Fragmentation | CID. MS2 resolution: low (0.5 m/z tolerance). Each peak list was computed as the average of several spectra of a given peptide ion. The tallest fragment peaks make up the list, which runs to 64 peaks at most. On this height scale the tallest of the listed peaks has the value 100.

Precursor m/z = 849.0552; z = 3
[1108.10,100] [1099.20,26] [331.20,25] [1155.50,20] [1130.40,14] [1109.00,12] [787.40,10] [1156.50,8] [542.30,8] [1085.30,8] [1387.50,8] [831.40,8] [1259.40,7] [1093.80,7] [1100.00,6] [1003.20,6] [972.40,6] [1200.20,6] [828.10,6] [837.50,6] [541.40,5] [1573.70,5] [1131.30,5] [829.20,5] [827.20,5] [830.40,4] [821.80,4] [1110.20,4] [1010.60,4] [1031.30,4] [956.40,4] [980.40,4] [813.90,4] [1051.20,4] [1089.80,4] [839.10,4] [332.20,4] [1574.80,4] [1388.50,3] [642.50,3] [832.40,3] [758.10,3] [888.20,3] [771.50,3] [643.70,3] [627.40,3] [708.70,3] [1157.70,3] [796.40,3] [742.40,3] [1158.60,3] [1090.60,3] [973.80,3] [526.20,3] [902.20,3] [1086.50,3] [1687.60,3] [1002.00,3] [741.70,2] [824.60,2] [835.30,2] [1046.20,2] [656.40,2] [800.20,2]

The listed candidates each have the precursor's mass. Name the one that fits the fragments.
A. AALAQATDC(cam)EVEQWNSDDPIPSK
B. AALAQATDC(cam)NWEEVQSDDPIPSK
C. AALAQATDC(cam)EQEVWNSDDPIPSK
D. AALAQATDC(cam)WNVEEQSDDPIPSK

A, sequence AALAQATDC(cam)EVEQWNSDDPIPSK. Matching b and y ions: 22 for A, 13 for B, 18 for C and 12 for D.

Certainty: 99%
Annotation:
  331.20 y3
  526.20 b6
  541.40 y5
  627.40 b7
  656.40 y6
  742.40 b8
  758.10 y13^2
  771.50 y7
  787.40 b14^2
  972.40 y9
  1010.60 y17^2
  1031.30 b10
  1099.20 b20-H2O^2
  1108.10 b20^2
  1130.40 b11
  1131.30 b11 13C
  1200.20 b22^2
  1259.40 b12
  1387.50 b13
  1388.50 b13 13C
  1573.70 b14
  1574.80 b14 13C
  1687.60 b15